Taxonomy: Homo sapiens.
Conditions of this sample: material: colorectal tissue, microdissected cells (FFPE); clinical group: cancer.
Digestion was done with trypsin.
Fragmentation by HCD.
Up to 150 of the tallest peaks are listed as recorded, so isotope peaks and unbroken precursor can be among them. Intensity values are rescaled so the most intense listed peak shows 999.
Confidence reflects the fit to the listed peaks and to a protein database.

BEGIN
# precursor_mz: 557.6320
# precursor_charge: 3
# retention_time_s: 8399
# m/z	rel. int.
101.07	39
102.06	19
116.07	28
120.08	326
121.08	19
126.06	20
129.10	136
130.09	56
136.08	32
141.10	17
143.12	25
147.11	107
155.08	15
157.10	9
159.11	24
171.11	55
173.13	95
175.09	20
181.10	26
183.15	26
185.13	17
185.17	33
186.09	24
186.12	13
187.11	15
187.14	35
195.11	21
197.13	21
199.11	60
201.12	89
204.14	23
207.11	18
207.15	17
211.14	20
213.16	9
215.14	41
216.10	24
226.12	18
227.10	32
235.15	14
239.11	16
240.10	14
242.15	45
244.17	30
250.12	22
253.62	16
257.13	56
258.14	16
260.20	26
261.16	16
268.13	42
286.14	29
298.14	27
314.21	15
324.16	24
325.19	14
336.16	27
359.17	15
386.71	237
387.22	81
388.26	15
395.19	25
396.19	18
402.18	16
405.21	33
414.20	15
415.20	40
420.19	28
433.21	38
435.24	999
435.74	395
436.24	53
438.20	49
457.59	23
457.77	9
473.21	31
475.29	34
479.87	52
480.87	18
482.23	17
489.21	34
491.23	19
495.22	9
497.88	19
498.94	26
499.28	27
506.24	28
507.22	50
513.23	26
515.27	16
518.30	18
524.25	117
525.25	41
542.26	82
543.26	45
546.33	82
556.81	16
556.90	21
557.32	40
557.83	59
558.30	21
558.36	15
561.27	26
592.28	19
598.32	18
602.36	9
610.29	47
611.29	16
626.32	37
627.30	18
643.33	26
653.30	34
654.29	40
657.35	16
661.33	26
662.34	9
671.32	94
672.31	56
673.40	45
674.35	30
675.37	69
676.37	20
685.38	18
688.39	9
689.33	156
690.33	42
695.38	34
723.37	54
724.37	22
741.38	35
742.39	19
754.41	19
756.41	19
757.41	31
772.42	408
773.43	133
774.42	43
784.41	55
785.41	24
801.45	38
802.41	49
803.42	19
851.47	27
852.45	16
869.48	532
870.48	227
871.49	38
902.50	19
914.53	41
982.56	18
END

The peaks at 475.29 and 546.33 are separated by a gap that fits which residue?
The two peaks differ by 71.04; this matches alanine (A), residue mass 71.04.

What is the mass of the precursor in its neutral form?
1669.874 Da, calculated as (m/z − 1.00728) × 3.

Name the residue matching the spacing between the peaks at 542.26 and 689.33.
The residue mass of phenylalanine (F) is 147.07, which matches the gap of 147.07.

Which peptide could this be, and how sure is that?
QGAPTSFLPPEASQLK
Confidence: very strong

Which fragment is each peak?
mz,ion
435.24,y8++
869.48,y8
772.42,y7
435.74,y8++ iso1
120.08,F immonium
386.71,y7++
870.48,y8 iso1
689.33,b7
129.10,y1-H2O
773.43,y7 iso1
524.25,b6-H2O
147.11,y1
671.32,b7-H2O
546.33,y5
542.26,b6
387.22,y7++ iso1
675.37,y6
199.11,internal PT
130.09,y1-NH3
257.13,b3
784.41,b8-H2O
171.11,internal PT-CO
436.24,y8++ iso2
438.20,b5-NH3
802.41,b8
610.29,internal PPEASQ
543.26,b6 iso1
242.15,internal QL
774.42,a8
268.13,internal PTS-H2O
690.33,b7 iso1
525.25,b6-H2O iso1
101.07,a1
433.21,internal PTSF
626.32,internal PEASQL
475.29,y4
227.10,internal PE
286.14,internal PTS
298.14,internal PEA
851.47,y8-H2O
183.15,internal LP-CO
181.10,internal PT-H2O
260.20,y2
661.33,a7
513.23,internal PEASQ
395.19,internal PPEA
186.09,b2
216.10,internal SQ
785.41,b8-H2O iso1
324.16,internal PPE
195.11,internal PP
211.14,internal LP
676.37,y6 iso1
102.06,E immonium
803.42,b8 iso1
121.08,F immonium iso1
754.41,y7-H2O
226.12,internal GAP
982.56,y9
482.23,internal PPEAS
611.29,internal PPEASQ iso1
852.45,y8-NH3
239.11,b3-H2O
261.16,internal FL
388.26,y3
240.10,b3-NH3
662.34,a7 iso1

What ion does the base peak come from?
m/z 435.24: y8++, the last 8 residues (PPEASQLK), charge 2+.

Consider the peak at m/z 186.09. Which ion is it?
The ion at m/z 186.09 is b2, corresponding to the first 2 residues (QG), charge 1+.

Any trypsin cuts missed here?
The peptide contains none.